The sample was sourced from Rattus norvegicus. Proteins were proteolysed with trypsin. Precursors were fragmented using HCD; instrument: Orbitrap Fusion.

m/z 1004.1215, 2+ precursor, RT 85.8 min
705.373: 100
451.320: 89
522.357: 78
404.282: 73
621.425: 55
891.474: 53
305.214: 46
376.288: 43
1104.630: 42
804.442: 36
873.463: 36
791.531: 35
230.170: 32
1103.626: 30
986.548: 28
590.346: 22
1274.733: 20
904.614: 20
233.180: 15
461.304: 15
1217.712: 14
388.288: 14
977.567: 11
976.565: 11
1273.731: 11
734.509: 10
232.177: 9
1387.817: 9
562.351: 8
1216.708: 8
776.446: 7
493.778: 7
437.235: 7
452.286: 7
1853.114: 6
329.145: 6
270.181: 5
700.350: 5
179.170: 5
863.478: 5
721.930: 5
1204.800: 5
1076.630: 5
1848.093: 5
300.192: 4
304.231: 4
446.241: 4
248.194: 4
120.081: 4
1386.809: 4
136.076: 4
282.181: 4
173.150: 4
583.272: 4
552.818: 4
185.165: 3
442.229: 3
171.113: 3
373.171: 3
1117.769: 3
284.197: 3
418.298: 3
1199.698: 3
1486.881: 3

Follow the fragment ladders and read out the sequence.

Neutral mass 2006.228 Da (precursor m/z 1004.1215, 2+).

The y-ion series, read from the C-terminus, with a start of 19.018 (water plus a proton):
y1 451.320: +432.302 = K(+304.21)
y2 522.357: +71.037 = A
y3 621.425: +99.068 = V
y4 734.509: +113.084 = L/I
y5 791.531: +57.022 = G
y6 904.614: +113.083 = L/I
Delta mass, final y ion to intact peptide (MH+): 1102.62 = an unresolved gap

b series, read from the N-terminus, starting from a proton (1.007):
b1 404.282: +403.275 = V with the terminal +304.21
b2 461.304: +57.022 = G
b3 590.346: +129.042 = E
b4 705.373: +115.027 = D
b5 804.442: +99.069 = V
b6 891.474: +87.032 = S
b8 1103.626: +212.152 = a gap consistent with L/I + V
b9 1216.708: +113.082 = L/I
b10 1273.731: +57.023 = G
b11 1386.809: +113.078 = L/I
Between the last b ion and the whole peptide (MH+ - H2O): 602.42 = an unresolved gap

These singly charged ions give only part of the sequence: [TMTpro]-VGEDVS<gap 212.152>LGLVAK[TMTpro]. Any L could be I.

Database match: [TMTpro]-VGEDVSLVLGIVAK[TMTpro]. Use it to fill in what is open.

- LV: calculated 212.152, observed 212.152
The peptide's calculated mass is 2006.227 Da.

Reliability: 0.99
Annotation: 451.32: y1+, 522.36: y2+, 621.43: y3+, 734.51: y4+, 791.53: y5+, 904.61: y6+, 404.28: b1+, 461.30: b2+, 590.35: b3+, 705.37: b4+, 804.44: b5+, 891.47: b6+, 1103.63: b8+, 1216.71: b9+, 1273.73: b10+, 1386.81: b11+, 873.46: b6-H2O+, 986.55: b7-H2O+, 376.29: a1+, 562.35: a3+, 776.45: a5+, 863.48: a6+, 171.11: LG internal, 270.18: VLG internal, 282.18: VSL-H2O internal, 284.20: LGI internal, 300.19: VSL internal, 305.21: cleaved tag